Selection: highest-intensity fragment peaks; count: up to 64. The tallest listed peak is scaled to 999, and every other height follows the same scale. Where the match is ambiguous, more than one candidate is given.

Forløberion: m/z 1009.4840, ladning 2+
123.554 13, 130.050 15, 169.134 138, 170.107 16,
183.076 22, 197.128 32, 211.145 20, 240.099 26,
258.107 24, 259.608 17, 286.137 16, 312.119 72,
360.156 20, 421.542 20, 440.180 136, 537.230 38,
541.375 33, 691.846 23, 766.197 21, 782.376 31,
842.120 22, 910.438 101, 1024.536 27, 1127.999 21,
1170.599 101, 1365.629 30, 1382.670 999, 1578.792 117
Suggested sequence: (pyro)-QAEQPVPDFLQGGGTATYR
Probability: 0.90
Close rivals: none
PTMs: cyclisation to pyroglutamate on the N-terminus; Calculated mass: 2016.9541 Da; Precursor mass error: -0.3 ppm; Bonds covered: 8 of 18; Order taken from the database: Q1-A2, P7-D8, F9-L10, G12-R19
Annotated peaks:
123.554 13 "n/a", 130.050 15 "n/a", 169.134 138 "internal PV-CO", 170.107 16 "n/a",
183.076 22 "b2", 197.128 32 "internal PV", 211.145 20 "n/a", 240.099 26 "internal EQ-H2O",
258.107 24 "internal EQ", 259.608 17 "n/a", 286.137 16 "n/a", 312.119 72 "b3",
360.156 20 "internal PDF", 421.542 20 "n/a", 440.180 136 "b4", 537.230 38 "b5",
541.375 33 "n/a", 691.846 23 "y13^2", 766.197 21 "n/a", 782.376 31 "y8",
842.120 22 "n/a", 910.438 101 "y9", 1024.536 27 "n/a", 1127.999 21 "n/a",
1170.599 101 "y11", 1365.629 30 "n/a", 1382.670 999 "y13", 1578.792 117 "y15"

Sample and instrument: The study's record names Spodoptera frugiperda and Trichoplusia ni. Sample details: strain: High Five; material: cells; extract: tryptic peptides, high pH reversed-phase prefractionated; method: MaxQuant Andromeda peak list, HCD FTMS. Protease for the digest: trypsin. Note that fragments of known charge are reported as if singly charged.